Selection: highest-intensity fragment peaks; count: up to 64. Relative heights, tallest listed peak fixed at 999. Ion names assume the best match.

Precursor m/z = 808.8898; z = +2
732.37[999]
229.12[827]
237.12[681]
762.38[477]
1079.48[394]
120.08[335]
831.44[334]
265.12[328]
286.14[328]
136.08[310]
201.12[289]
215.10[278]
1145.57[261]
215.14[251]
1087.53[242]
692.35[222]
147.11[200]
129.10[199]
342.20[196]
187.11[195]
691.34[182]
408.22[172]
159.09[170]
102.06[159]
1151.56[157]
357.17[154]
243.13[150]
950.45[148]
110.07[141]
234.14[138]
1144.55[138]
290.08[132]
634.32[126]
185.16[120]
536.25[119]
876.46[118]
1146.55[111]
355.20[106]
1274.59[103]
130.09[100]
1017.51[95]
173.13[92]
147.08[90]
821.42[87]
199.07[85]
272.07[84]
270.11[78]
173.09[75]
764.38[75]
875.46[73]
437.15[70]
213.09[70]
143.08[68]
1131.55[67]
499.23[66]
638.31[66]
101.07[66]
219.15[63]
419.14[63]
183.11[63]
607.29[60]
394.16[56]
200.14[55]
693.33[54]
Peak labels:
Imm-E 102.06
y1-H2O 129.10
y1-NH3 130.09
y1 147.11
Imm-W 159.09
a2 187.11
b2 215.10
y2 234.14
b3 286.14
b4 357.17
internal PVC(cam)AA 499.23
y5 536.25
y13-NH3++ 693.33
y7 732.37
y8 831.44
y9 1017.51
y10 1131.55
Assignment: DVAAENWVPVC(cam)AASK
Posterior probability: 99%
Modifications: carbamidomethylation on C11
Matched intensity: 31%
Protein's organism: Danio rerio
Measured neutral mass: 1615.765 Da

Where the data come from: The biological material was derived from Danio rerio. 25 larval heads lysed in LYSE buffer with beads and sonication; iST kit (PreOmics) digestion; C18 nano-LC (Ultimate 3000 RSLCnano) on Q Exactive, HCD; MaxQuant label-free quantification. Sample details: material: larval heads. For digestion, trypsin was used. Instrument | Q Exactive. The software merged each recognised isotope cluster into one peak at charge 1.